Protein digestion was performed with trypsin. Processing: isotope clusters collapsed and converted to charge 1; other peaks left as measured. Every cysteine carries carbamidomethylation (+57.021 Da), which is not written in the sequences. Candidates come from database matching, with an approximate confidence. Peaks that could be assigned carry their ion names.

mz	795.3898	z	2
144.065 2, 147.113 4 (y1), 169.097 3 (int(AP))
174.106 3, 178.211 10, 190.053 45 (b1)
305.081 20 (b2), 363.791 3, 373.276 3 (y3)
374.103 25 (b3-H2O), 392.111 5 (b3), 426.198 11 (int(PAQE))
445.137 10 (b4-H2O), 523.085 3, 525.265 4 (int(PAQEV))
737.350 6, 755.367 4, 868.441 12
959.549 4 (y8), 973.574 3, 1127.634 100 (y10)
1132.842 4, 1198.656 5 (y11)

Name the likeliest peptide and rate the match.
1. [+42.0106]-M[+15.9949]DSAPAQEVTELLK 99%

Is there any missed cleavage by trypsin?
No.

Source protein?
Protein mahjong isoform X1 (LOC113492348, A0A7E5VBG2, Trichoplusia ni), residues 1 to 14.

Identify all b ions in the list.
b1, b2 and b3.